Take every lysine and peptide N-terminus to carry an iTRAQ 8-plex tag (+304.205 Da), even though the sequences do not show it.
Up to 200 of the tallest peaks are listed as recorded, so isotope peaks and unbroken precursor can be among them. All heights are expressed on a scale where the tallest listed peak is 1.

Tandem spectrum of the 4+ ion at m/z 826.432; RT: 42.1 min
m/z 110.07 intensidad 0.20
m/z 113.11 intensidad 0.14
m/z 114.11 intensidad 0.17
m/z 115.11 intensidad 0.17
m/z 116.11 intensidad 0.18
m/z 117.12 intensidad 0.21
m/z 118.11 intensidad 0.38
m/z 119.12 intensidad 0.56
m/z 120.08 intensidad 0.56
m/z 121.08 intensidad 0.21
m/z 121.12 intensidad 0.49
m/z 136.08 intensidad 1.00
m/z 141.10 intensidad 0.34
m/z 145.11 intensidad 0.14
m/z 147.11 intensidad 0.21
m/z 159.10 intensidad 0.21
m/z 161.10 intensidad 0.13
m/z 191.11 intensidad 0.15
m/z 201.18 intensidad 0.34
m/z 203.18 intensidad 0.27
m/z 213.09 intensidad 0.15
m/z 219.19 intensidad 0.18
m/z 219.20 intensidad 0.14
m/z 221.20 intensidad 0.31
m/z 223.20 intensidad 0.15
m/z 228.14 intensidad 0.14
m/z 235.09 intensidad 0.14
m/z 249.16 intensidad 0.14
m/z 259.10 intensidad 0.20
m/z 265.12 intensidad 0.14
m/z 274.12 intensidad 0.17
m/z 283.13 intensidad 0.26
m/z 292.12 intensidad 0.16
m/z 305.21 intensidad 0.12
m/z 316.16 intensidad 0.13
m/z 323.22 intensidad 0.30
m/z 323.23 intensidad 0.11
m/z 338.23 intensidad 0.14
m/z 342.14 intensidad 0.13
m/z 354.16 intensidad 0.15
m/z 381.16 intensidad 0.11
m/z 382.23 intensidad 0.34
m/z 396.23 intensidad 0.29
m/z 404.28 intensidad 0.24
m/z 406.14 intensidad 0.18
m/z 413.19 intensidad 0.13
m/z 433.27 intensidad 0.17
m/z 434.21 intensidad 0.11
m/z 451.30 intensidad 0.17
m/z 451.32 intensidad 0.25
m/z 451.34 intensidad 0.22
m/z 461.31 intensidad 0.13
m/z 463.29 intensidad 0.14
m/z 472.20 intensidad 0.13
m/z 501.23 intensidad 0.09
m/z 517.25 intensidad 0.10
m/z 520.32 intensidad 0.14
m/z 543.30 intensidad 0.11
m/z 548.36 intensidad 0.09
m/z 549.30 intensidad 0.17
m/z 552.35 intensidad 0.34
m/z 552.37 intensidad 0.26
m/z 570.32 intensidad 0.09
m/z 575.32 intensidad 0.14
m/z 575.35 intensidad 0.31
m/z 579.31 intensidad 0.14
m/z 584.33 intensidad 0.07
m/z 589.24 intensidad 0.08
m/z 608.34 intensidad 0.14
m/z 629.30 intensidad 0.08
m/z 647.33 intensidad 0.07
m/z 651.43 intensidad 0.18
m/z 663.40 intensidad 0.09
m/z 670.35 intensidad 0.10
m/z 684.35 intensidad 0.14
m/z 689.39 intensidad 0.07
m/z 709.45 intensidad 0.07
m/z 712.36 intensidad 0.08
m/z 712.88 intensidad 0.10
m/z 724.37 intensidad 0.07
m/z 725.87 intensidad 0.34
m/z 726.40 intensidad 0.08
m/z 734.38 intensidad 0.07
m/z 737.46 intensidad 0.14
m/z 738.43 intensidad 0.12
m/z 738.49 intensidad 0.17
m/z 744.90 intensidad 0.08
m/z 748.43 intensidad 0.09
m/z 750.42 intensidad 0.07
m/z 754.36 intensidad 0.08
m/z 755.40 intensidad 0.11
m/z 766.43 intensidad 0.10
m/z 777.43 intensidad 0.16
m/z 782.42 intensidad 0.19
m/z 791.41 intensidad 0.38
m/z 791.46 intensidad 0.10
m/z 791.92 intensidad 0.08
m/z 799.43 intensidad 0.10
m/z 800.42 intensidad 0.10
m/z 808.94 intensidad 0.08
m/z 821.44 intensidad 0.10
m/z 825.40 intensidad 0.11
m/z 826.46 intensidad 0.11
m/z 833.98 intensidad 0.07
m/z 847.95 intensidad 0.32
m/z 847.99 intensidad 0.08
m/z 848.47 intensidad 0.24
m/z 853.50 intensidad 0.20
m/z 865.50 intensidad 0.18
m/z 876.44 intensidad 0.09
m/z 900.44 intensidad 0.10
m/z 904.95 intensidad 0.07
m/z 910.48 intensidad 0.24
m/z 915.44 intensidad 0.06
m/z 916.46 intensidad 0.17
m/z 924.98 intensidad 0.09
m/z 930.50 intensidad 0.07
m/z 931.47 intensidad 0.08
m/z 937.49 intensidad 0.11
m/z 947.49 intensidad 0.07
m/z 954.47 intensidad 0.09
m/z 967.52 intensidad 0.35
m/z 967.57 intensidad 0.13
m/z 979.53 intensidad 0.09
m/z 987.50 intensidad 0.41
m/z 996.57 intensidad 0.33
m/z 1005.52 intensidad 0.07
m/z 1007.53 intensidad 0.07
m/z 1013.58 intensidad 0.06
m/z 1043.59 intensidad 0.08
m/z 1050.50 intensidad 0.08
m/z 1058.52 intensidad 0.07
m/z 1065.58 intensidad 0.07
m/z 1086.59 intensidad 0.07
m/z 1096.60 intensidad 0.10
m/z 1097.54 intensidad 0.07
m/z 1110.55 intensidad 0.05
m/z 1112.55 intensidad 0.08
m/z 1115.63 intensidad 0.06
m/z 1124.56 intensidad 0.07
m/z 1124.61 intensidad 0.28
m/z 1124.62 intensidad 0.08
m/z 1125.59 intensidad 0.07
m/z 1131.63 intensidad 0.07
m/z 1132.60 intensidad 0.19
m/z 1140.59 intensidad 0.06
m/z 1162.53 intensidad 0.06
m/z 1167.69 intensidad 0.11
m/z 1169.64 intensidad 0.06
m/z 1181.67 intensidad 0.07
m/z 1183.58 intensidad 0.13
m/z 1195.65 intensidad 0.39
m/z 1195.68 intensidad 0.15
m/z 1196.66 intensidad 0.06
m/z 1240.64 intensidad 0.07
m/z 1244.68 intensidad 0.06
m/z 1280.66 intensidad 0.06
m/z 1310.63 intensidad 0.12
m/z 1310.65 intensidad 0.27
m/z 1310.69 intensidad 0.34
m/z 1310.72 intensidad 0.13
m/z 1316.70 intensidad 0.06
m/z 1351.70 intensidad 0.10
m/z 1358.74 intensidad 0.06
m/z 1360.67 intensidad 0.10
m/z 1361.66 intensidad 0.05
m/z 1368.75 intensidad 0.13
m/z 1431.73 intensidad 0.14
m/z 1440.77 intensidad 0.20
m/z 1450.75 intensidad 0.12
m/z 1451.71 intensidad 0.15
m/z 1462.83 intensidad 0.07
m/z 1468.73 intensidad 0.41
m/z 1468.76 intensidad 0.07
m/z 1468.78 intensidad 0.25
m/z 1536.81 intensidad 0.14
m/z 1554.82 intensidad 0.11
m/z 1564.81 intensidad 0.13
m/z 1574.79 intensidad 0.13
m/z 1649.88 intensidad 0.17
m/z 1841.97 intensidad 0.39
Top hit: RLYQMQAN(deam)GTLLFPAINVNDSVTK (confidence 95%)
Protein match: Adenosylhomocysteinase (Ahy_B03g061767, A0A444ZRU7); Residues: 212-235; Species: Arachis hypogaea; Stretches of unproven order: L2-Y3, P14-A15, I16-V18, D20-S21
Peak annotations:
tag reporter	113.11
tag reporter	114.11
tag reporter	115.11
tag reporter	116.11
tag reporter	117.12
tag reporter	118.11
tag reporter	119.12
immonium Y	136.08
intact tag	305.21
internal FPA	316.16
b4++	433.27
y1	451.32
b1	461.31
y2	552.37
b8-NH3++	647.33
y3	651.43
b9++	684.35
b10-H2O++	725.87
b3	737.46
b11-H2O++	782.42
b11++	791.41
b12++	847.95
b4-NH3	848.47
y5	853.50
y6	967.52
b5-NH3	979.53
b5	996.57
b15++	1005.52
b6	1124.61
b7	1195.65
b7 M+1	1196.66
b8	1310.69
b10-H2O	1450.75
b10-NH3	1451.71
b10	1468.78
b11-NH3	1564.81
b13	1841.97

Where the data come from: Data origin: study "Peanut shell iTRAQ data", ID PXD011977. The biological material was derived from Arachis hypogaea. Recorded for this sample: run type: fraction series; material: shell; extract: high-pH reversed-phase peptide fraction; itraq channels: mixed treatment conditions. For digestion, trypsin was used. The experiment used TripleTOF 5600 as its mass spectrometer.